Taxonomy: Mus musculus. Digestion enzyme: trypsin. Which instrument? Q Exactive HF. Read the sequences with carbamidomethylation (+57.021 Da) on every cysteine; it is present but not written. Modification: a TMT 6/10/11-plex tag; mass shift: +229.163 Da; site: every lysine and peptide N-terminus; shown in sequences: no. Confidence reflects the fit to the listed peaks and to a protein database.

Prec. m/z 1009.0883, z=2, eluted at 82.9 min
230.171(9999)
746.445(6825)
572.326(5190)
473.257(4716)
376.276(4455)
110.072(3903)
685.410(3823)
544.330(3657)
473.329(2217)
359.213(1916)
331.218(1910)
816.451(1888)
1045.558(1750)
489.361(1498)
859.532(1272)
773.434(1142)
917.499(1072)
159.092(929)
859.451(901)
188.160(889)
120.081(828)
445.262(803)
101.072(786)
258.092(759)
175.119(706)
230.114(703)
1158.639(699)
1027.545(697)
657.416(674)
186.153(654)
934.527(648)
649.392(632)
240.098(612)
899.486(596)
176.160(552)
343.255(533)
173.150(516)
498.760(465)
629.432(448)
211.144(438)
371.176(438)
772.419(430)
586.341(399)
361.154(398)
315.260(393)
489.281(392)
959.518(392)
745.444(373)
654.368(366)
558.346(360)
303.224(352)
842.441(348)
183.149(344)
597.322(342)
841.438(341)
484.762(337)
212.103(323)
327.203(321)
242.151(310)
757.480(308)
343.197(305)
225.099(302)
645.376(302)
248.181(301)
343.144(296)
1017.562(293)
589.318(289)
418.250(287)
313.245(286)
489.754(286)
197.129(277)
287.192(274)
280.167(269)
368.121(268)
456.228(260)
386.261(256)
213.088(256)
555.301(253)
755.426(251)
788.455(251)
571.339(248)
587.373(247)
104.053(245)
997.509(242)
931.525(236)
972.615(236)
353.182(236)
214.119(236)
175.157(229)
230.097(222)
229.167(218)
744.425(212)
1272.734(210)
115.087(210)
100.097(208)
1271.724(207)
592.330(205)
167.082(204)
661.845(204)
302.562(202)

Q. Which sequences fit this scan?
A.
- ENVIMTQILPCIK (0.99)

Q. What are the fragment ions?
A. tag ion (230.17), y4 (746.45), b3 (572.33), b2 (473.26), y1 (376.28), b4 (685.41), a3 (544.33), b1 (359.21), a1 (331.22), b5 (816.45), b7 (1045.56), y2 (489.36), y5 (859.53), b6 (917.50), a2 (445.26), imm(Q) (101.07), PC internal (258.09), TQ internal (230.11), b8 (1158.64), b7-H2O (1027.55), a4 (657.42), y3 (649.39), b6-H2O (899.49), LP internal (211.14), LPC internal (371.18), MTQ internal (361.15), LP-CO internal (183.15), TQ-H2O internal (212.10), NVI internal (327.20), QI internal (242.15), TQI internal (343.20), MTQ-H2O internal (343.14), a7 (1017.56), b2-NH3 (456.23), b3-NH3 (555.30), a5 (788.46), imm(M) (104.05), y6 (972.62), NV internal (214.12), PC-CO internal (230.10), b9 isotope (1272.73), b9 (1271.72)

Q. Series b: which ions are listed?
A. b1, b2, b3, b4, b5, b6, b7, b8 and b9.

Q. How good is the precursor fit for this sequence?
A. Error +5.1 ppm vs. calculated m/z 1009.0831.